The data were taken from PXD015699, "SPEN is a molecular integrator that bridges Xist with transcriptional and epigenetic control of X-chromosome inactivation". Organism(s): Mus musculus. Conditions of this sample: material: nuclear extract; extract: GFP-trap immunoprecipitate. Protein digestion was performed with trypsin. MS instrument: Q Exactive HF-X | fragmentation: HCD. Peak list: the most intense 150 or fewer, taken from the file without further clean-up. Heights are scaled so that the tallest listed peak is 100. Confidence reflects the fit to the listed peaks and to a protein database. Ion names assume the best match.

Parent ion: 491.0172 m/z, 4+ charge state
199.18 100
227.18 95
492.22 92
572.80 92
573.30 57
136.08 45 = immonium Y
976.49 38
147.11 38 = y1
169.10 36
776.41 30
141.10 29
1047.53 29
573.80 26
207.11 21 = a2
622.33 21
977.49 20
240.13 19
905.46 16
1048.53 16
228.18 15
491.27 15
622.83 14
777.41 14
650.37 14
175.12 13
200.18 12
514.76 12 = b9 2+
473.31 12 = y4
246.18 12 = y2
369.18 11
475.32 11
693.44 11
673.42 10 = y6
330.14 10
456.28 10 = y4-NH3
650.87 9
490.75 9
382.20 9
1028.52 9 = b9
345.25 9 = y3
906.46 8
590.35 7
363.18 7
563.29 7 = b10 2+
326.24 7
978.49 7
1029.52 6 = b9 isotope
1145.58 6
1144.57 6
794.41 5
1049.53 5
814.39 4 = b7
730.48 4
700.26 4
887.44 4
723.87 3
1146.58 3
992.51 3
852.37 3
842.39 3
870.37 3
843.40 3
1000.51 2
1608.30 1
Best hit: AYNKEAHLTPYSLQVVK
Posterior probability: 0.99
Other possibilities: none in contention
PTMs: none
Chemical formula: C90H141N23O26
Calculated monoisotopic mass: 1960.0418 Da
Mass error: -1.1 ppm
Matched intensity: 17%
Bond coverage: 8 of 16
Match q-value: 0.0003
Organism: Mus musculus
Precursor neutral mass: 1960.040 Da
Residues the ladder does not order: A1-H7, L8-T9, S12-L13
Probable second peptide in the scan: LLVPAAEGEDSLKK, 3+, precursor 490.61. Ions: b2 227.18, b3 326.24, y4 475.32, y5 590.35, y7 776.41, y8 905.46, y9 976.49, y10 1047.53